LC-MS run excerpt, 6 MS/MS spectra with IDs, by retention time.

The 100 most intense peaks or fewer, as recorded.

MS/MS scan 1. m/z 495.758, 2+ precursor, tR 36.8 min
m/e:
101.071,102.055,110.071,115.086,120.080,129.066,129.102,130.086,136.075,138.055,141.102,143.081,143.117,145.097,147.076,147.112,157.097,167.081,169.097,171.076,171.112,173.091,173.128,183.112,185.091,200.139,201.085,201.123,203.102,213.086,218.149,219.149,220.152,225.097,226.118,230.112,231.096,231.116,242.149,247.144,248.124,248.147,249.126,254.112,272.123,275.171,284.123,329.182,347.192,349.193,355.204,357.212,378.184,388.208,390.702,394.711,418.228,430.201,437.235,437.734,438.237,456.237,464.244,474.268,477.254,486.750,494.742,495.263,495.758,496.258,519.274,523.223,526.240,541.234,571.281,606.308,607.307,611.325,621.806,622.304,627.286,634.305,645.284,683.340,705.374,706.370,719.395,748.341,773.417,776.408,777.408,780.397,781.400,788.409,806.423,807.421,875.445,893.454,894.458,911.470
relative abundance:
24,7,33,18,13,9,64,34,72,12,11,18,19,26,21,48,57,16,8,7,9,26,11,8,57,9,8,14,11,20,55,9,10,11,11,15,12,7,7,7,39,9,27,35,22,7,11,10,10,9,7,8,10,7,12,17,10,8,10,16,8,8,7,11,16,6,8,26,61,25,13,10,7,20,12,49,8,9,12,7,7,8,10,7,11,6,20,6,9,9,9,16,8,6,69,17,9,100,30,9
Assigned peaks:
102.055 imm(E)
129.102 y1-H2O
130.086 y1-NH3
145.097 TA-CO internal
147.112 y1
157.097 a2
167.081 b2-H2O
173.091 TA internal
185.091 b2
200.139 y2-H2O
201.085 AE internal
201.123 y2-NH3
218.149 y2
254.112 b3-H2O
272.123 b3
329.182 y3-H2O
347.192 y3
394.711 y8-H2O++
418.228 y4
486.750 precursor-H2O++
495.758 precursor++
496.258 precursor++ isotope
519.274 y5
606.308 y6
607.307 y6 isotope
719.395 y7
788.409 y8-H2O
806.423 y8
807.421 y8 isotope
875.445 y9-H2O
893.454 y9
894.458 y9 isotope
ID: PSSLSTAEAK
Reliability: confident, 99%

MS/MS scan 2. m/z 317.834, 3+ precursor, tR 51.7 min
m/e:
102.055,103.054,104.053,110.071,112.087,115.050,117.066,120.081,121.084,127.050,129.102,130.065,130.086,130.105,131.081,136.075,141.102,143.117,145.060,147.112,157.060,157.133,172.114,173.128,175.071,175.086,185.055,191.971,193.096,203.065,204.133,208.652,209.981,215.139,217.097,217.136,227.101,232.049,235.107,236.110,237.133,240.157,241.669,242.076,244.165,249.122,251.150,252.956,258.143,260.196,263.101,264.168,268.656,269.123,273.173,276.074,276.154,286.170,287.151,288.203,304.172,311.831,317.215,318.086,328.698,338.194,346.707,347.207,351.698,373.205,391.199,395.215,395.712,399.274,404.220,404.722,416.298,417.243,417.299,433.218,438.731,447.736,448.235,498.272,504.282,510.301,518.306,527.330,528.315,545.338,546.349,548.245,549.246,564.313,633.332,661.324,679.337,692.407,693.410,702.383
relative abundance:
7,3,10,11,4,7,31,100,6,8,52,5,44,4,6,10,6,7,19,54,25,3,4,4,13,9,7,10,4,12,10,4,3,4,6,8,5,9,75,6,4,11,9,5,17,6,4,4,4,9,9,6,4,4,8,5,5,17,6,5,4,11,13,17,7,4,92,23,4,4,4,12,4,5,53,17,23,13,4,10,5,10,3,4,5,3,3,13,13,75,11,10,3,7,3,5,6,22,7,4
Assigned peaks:
102.055 imm(E)
112.087 imm(R-NH3)
117.066 a2
120.081 imm(F)
121.084 imm(F) isotope
127.050 b2-H2O
129.102 y1-H2O
130.086 y1-NH3
130.105 y1-H2O isotope
145.060 b2
147.112 y1
175.071 SD-CO internal
185.055 SD-H2O internal
203.065 SD internal
208.652 y3++
235.107 DF-CO internal
236.110 DF-CO internal isotope
242.076 b3-H2O
260.196 y2
263.101 DF internal
264.168 y4-H2O++
273.173 y4++
311.831 precursor-H2O+++
338.194 y5-NH3++
346.707 y5++
347.207 y5++ isotope
395.215 y6-H2O++
395.712 y6-NH3++
399.274 y3-NH3
404.220 y6++
404.722 y6++ isotope
416.298 y3
417.299 y3 isotope
433.218 FER internal
438.731 y7-H2O++
447.736 y7++
448.235 y7++ isotope
527.330 y4-H2O
528.315 y4-NH3
545.338 y4
548.245 DFER internal
549.246 DFER internal isotope
692.407 y5
693.410 y5 isotope
ID: GSDFERLK
Reliability: confident, 99%

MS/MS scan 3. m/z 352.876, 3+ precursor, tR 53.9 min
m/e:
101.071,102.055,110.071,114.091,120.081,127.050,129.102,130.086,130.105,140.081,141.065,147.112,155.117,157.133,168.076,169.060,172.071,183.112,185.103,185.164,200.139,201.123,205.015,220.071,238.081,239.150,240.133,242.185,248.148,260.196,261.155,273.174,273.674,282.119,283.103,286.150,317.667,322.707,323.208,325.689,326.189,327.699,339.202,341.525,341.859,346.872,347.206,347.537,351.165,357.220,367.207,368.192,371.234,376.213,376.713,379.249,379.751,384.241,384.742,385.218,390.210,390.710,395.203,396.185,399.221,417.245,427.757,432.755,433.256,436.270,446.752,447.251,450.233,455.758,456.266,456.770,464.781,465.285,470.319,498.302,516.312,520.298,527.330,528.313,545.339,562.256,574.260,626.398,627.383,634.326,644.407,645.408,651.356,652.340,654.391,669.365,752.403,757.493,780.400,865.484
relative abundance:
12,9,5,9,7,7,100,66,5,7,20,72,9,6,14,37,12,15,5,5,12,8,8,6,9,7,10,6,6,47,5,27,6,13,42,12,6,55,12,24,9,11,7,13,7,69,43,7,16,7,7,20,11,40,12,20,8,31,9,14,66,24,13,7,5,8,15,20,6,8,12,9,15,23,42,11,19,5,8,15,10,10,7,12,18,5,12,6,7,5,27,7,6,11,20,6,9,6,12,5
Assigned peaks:
101.071 a1
102.055 imm(E)
129.102 y1-H2O
130.086 y1-NH3
130.105 y1-H2O isotope
147.112 y1
168.076 b2-H2O
169.060 b2-NH3
172.071 GN internal
242.185 y2-H2O
260.196 y2
273.174 y4++
273.674 y4++ isotope
282.119 b3-H2O
283.103 b3-NH3
286.150 RE internal
322.707 y5++
323.208 y5++ isotope
325.689 b6-H2O++
326.189 b6-H2O++ isotope
346.872 precursor-H2O+++
347.206 precursor-H2O+++ isotope
347.537 precursor-H2O+++ 2nd isotope
367.207 VRE-H2O internal
379.249 y6++
379.751 y6++ isotope
385.218 VRE internal
390.210 b7-H2O++
390.710 b7-H2O++ isotope
395.203 b4-H2O
396.185 b4-NH3
427.757 y7-NH3++
436.270 y7++
446.752 b8-H2O++
447.251 b8-H2O++ isotope
455.758 b8++
456.266 y8-NH3++
456.770 y8-NH3++ isotope
464.781 y8++
465.285 y8++ isotope
498.302 IVRE internal
527.330 y4-H2O
528.313 y4-NH3
545.339 y4
626.398 y5-H2O
627.383 y5-NH3
644.407 y5
645.408 y5 isotope
651.356 b6-NH3
757.493 y6
780.400 b7-NH3
ID: QGNIVRELK
Reliability: confident, 99%

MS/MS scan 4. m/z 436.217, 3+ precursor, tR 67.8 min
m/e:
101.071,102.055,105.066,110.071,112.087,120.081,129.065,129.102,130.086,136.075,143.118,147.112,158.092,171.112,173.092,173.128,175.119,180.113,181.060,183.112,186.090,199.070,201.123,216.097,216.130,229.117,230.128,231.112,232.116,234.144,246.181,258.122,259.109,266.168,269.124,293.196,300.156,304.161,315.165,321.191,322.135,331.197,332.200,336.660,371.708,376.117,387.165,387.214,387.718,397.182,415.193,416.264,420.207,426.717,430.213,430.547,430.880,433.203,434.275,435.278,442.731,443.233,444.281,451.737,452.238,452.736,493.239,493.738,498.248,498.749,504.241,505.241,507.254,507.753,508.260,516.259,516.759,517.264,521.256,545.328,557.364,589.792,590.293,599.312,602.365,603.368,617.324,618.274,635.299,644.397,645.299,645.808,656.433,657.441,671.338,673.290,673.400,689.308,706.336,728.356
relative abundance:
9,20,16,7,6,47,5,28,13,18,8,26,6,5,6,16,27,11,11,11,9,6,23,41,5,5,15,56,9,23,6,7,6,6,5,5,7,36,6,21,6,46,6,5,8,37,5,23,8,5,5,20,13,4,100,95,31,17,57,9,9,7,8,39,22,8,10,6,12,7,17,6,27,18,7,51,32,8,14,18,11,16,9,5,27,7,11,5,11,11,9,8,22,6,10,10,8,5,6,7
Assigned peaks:
101.071 a1
102.055 imm(E)
112.087 imm(R-NH3)
120.081 imm(F)
158.092 y1-NH3
175.119 y1
258.122 b2-H2O
259.109 b2-NH3
304.161 y2
336.660 b5-H2O++
387.165 b3-H2O
387.214 y6++
387.718 y6++ isotope
415.193 y3-H2O
430.213 precursor-H2O+++
430.547 precursor-H2O+++ isotope
430.880 precursor-H2O+++ 2nd isotope
433.203 y3
442.731 y7-H2O++
443.233 y7-H2O++ isotope
451.737 y7++
452.238 y7++ isotope
452.736 y7++ 2nd isotope
493.239 b8-H2O++
493.738 b8-H2O++ isotope
504.241 y4
505.241 y4 isotope
507.254 y8-H2O++
507.753 y8-H2O++ isotope
516.259 y8++
516.759 y8++ isotope
517.264 y8++ 2nd isotope
589.792 y9++
590.293 y9++ isotope
599.312 y5-H2O
617.324 y5
673.290 b5-NH3
ID: QFEERLAEER
Reliability: confident, 99%

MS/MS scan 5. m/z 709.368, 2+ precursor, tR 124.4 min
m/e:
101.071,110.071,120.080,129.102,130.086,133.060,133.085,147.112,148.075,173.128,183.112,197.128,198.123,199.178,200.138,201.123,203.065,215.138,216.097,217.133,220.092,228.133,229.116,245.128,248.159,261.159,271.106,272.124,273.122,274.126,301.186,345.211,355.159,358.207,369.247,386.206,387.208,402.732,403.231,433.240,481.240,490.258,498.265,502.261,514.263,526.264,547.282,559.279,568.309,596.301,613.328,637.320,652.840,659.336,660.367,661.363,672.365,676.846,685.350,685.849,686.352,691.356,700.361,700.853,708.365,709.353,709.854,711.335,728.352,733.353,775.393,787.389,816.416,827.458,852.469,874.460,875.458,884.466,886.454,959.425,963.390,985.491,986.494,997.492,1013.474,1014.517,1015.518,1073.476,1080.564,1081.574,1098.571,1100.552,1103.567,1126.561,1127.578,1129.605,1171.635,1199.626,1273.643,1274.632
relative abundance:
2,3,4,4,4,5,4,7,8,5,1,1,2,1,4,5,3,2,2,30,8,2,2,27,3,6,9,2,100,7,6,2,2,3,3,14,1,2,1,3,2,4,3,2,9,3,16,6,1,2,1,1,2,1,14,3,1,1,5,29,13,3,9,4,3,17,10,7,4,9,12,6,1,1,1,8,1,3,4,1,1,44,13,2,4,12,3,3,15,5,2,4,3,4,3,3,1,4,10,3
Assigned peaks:
101.071 imm(Q)
129.102 y1-H2O
130.086 y1-NH3
147.112 y1
228.133 IGG internal
248.159 y2
358.207 y3-H2O
433.240 y4
490.258 y5
526.264 b4-H2O
547.282 y6
660.367 y7
700.361 precursor-H2O++
700.853 precursor-NH3++
775.393 y8
874.460 y9
875.458 y9 isotope
985.491 b9
986.494 b9 isotope
1098.571 y11-NH3
ID: (+42.01)-PYIQVDIGGGQTK
Reliability: confident, 99%

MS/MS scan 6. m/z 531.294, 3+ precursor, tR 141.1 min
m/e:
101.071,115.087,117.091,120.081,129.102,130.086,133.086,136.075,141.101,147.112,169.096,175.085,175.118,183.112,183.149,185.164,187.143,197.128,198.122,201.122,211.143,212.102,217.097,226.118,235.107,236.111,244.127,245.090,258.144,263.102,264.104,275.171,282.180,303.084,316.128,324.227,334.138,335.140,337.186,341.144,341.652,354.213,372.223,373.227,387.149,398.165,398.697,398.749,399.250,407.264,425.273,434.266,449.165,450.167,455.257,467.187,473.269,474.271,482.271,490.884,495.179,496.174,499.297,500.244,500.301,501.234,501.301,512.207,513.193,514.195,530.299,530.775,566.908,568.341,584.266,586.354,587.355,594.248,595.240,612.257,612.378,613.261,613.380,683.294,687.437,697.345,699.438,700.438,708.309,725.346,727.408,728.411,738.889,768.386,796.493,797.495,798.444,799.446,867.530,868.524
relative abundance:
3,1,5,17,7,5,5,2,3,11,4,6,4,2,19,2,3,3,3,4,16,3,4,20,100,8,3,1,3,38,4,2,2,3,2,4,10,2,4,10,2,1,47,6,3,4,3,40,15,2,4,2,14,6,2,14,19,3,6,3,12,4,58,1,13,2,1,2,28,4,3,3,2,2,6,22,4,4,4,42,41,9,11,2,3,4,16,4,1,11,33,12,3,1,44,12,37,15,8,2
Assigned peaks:
101.071 imm(Q)
129.102 y1-H2O
130.086 y1-NH3
141.101 AP-CO internal
147.112 y1
169.096 AP internal
183.149 PL-CO internal
198.122 a2
211.143 PL internal
226.118 b2
258.144 y2-NH3
275.171 y2
282.180 IAP internal
324.227 PLI internal
341.144 b3
354.213 y3-H2O
372.223 y3
373.227 y3 isotope
387.149 DGDV internal
398.165 b4
398.749 y7++
399.250 y7++ isotope
425.273 PLIT internal
434.266 y8++
455.257 y4-H2O
473.269 y4
474.271 y4 isotope
495.179 b5-H2O
513.193 b5
514.195 b5 isotope
568.341 y5-H2O
584.266 a6
586.354 y5
587.355 y5 isotope
594.248 b6-H2O
595.240 b6-NH3
612.257 b6
613.261 b6 isotope
697.345 a7
699.438 y6
700.438 y6 isotope
725.346 b7
796.493 y7
797.495 y7 isotope
867.530 y8
ID: PQDGDVIAPLITPQK
Reliability: confident, 99%

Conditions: Species: Homo sapiens. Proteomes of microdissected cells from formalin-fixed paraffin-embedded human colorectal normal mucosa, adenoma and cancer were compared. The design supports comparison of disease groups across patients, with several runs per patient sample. The enzyme used for digestion was trypsin. Note that fragmentation was by HCD.